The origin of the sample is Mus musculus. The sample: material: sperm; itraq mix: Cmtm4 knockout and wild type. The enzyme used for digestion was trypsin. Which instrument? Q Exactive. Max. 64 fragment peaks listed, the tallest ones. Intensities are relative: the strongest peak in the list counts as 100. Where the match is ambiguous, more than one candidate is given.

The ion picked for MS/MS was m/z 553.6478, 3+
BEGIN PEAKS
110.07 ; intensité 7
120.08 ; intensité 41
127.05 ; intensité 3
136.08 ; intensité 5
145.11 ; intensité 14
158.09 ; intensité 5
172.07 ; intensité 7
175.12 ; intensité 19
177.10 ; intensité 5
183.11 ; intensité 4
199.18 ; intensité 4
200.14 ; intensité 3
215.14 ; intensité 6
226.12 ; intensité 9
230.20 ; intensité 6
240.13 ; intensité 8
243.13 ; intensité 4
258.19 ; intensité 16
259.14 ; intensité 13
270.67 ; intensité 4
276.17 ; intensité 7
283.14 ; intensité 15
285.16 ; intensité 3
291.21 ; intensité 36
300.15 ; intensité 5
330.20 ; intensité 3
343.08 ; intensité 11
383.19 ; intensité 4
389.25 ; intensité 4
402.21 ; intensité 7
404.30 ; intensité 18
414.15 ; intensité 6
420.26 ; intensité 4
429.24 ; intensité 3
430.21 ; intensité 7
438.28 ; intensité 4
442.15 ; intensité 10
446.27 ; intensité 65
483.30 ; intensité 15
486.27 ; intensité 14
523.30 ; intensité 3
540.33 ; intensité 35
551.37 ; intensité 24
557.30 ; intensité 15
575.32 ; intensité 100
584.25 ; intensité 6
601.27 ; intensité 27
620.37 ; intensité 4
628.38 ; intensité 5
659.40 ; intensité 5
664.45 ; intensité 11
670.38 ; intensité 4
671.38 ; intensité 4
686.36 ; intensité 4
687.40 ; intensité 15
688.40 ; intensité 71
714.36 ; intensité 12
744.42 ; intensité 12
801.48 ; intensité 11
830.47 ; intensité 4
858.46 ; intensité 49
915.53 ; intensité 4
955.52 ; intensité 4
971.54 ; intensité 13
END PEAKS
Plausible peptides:
1) [iTRAQ4plex]-IPQGFGNLLEGLTR | 0.99
Explained intensity: 74%; Bonds covered: 12 of 13; From protein: Sperm surface protein Sp17 (Spa17, Q62252); Position in protein: 12-25; Protein's organism: Mus musculus; Precursor neutral mass: 1657.922 Da; Order taken from the database: P2-Q3
What each peak is: 575.32 [y5] | 688.40 [y6] | 446.27 [y4] | 858.46 [b7] | 120.08 [imm F] | 540.33 [b4] | 601.27 [PQGFGN internal] | 175.12 [y1] | 258.19 [b1] | 687.40 [b5] | 483.30 [b3] | 283.14 [PQG internal] | 557.30 [y5-H2O] | 145.11 [whole tag] | 971.54 [b8] | 259.14 [y2-NH3] | 744.42 [b6] | 801.48 [y7] | 226.12 [PQ internal] | 430.21 [PQGF internal] | 276.17 [y2] | 172.07 [GN internal] | 215.14 [LT internal] | 230.20 [a1] | 659.40 [a5] | 158.09 [y1-NH3] | 300.15 [LEG internal] | 915.53 [y8] | 955.52 [y9-NH3] | 243.13 [LE internal] | 830.47 [a7] | 671.38 [y6-NH3] | 389.25 [y3] | 670.38 [b5-NH3] | 429.24 [y4-NH3] | 523.30 [b4-NH3] | 285.16 [GNL internal]